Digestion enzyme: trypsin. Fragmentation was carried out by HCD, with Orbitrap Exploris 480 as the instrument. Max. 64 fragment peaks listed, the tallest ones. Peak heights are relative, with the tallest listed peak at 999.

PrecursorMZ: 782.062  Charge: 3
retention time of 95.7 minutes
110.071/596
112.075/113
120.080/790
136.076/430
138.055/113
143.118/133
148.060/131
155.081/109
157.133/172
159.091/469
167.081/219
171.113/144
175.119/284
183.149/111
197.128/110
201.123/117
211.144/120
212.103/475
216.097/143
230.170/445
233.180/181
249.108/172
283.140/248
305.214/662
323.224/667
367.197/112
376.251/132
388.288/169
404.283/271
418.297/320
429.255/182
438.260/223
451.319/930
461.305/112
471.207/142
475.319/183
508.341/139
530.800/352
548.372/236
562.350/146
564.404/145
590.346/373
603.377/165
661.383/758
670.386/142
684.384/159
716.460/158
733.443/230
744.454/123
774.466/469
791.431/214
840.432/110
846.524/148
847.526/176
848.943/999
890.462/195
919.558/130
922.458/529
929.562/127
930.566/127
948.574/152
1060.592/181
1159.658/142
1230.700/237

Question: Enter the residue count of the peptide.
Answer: 20 residues in total.

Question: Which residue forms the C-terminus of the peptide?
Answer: S (serine).

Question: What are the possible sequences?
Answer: (+304.21)-VADALTNAVAHVDDM(+15.99)PNALS (prob. 95%)

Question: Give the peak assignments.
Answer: immonium H 110.071 | y2-18 201.123 | PNA internal 283.140 | cleaved tag 305.214 | b1 404.283 | b2 475.319 | a3 562.350 | b3 590.346 | b4 661.383 | b11^2 684.384 | b5 774.466 | b13^2 791.431 | b14-17^2 840.432 | b14^2 848.943 | b15^2 922.458 | b8 1060.592 | b9 1159.658 | b10 1230.700